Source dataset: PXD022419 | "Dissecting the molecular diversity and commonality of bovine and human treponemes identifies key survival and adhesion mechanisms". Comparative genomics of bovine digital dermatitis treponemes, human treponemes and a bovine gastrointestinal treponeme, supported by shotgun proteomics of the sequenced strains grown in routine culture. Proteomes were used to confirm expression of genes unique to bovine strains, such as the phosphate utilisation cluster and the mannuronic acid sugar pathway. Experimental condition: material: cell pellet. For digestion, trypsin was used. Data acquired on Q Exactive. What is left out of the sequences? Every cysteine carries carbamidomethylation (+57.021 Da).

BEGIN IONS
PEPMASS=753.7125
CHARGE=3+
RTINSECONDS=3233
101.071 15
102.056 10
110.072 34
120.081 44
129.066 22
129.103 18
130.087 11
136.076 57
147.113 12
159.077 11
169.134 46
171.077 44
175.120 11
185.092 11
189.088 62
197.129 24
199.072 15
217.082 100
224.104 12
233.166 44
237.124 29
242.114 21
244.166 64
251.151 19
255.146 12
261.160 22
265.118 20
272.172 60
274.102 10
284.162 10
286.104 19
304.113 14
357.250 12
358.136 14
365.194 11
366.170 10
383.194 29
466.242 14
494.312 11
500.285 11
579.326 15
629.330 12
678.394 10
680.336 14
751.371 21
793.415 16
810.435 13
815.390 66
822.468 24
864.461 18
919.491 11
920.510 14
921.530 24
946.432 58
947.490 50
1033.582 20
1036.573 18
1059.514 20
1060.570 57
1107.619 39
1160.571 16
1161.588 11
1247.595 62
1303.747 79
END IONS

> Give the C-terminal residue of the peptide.
The residue is lysine (K).

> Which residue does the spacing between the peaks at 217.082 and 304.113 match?
They sit 87.031 apart, and that matches serine (S) (residue mass 87.032).

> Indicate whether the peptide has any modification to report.
Negative.

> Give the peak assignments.
147.11 (y1 +K), 244.17 (y2 +P), 357.25 (y3 +L), 494.31 (y4 +H), 822.47 (y7 +TNL), 1036.57 (y9 +DV), 1107.62 (y10 +A), 1303.75 (y12 +PV), 217.08 (b2 +TD), 304.11 (b3 +S), 129.10 (y1-H2O), 130.09 (y1-NH3), 199.07 (b2-H2O), 286.10 (b3-H2O), 189.09 (a2), 274.10 (internal-SEG), 365.19 (internal-NLH), 383.19 (internal-PVAD), 466.24 (internal-TNLH), 102.06 (imm. E), 110.07 (imm. H), 136.08 (imm. Y)

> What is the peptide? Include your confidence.
TDSEGTTYTPVADVTNLHLPK (high)

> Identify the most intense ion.
Peak at m/z 217.082, assigned b2: the first 2 residues (TD), charge 1+.